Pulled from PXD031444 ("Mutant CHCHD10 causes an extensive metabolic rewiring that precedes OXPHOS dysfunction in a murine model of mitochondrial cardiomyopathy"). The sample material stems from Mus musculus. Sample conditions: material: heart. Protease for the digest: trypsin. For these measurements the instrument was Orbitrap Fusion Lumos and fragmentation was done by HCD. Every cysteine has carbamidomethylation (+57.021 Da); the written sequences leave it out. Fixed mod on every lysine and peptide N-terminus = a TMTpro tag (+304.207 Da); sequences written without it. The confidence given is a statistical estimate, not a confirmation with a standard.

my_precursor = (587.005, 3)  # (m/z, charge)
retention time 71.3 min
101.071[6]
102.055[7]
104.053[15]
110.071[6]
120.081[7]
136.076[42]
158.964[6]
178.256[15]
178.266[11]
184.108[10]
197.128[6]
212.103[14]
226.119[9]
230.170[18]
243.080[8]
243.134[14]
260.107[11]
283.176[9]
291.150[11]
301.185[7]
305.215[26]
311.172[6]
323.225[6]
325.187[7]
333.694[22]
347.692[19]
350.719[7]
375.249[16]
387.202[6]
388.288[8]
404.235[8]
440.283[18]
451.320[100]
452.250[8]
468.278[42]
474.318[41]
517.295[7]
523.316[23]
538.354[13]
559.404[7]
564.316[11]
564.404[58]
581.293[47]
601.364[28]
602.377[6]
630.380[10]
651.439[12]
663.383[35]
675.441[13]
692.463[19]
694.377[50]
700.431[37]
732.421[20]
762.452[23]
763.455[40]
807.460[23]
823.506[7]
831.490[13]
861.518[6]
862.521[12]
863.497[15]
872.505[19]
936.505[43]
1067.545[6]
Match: M(ox)EILEMQLK, confident, 99%
Bond coverage: 8 of 8 | Protein match: Tropomyosin alpha-4 chain (Tpm4, Q6IRU2) | Organism: Mus musculus | Measured neutral mass: 1757.993 Da | Stretches of unproven order: none
Peak labels: 451.320 y1; 564.404 y2; 692.463 y3; 823.506 y4; 452.250 b1; 581.293 b2; 694.377 b3; 807.460 b4; 936.505 b5; 1067.545 b6; 675.441 y3-NH3; 517.295 b2-CH4SO; 630.380 b3-CH4SO; 872.505 b5-CH4SO; 101.071 immonium Q; 102.055 immonium E; 104.053 immonium M; 305.215 intact tag